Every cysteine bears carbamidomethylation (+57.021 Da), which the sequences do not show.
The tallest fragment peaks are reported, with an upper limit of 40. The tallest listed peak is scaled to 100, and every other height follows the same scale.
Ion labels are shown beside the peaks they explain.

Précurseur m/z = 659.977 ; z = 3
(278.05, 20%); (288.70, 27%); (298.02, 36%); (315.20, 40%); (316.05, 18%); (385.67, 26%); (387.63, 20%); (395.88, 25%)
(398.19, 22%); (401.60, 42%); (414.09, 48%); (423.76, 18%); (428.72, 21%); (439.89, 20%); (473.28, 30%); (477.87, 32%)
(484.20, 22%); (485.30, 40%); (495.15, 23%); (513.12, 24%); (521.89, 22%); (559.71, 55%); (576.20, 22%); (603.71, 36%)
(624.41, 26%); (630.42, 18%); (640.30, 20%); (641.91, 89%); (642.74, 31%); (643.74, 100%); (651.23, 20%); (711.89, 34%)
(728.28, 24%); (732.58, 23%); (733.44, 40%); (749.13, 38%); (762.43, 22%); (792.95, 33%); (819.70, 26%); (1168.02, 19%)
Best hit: no reliable match

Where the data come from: The specimen is from Trichococcus patagoniensis. Sample conditions: strain: DSM 18806T; material: cells; treatment: growth at 0 °C; extract: French press lysate, in-gel tryptic digest; fraction: gel slice b. Proteolysis was carried out with trypsin. Tandem mass spectra were obtained on LTQ Orbitrap by means of CID fragmentation. Fragment tolerance: 0.5 m/z.